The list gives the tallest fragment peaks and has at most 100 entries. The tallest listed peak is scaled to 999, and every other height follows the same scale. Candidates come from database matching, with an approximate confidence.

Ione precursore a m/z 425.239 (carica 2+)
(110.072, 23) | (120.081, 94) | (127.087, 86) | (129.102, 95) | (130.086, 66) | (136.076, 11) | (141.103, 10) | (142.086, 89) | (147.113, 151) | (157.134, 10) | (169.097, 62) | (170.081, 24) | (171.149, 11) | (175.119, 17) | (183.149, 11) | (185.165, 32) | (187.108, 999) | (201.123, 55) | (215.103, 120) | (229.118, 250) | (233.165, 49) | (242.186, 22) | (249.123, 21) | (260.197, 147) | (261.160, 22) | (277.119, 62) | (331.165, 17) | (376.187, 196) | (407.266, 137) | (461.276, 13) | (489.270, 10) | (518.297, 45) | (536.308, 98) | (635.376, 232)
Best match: DVVEFLK (almost certain, 99%)
Chemical formula: C40H64N8O12 | Bonds covered: 5 of 6 | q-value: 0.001 | Neutral mass: 848.463 Da | Residues the ladder does not order: D1-V2
Labelled peaks: 147.11 [y(1)], 260.20 [y(2)], 407.27 [y(3)], 536.31 [y(4)], 635.38 [y(5)], 215.10 [b(2)], 129.10 [y(1)-H2O], 130.09 [y(1)-NH3], 242.19 [y(2)-H2O], 518.30 [y(4)-H2O], 187.11 [a(2)], 201.12 [internal-VE-CO], 229.12 [internal-VE], 233.17 [internal-FL-CO], 249.12 [internal-EF-CO], 261.16 [internal-FL], 277.12 [internal-EF], 376.19 [internal-VEF], 489.27 [internal-VEFL], 120.08 [imm F]

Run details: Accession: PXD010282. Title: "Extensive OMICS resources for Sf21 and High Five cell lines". Species in the dataset: Spodoptera frugiperda and Trichoplusia ni. Experimental condition: strain: Sf21; material: cells; extract: tryptic peptides, high pH reversed-phase prefractionated; method: MaxQuant Andromeda peak list, HCD FTMS. Protease used: trypsin. The peak lists were processed by MaxQuant, which moves fragments of known charge to their 1+ m/z.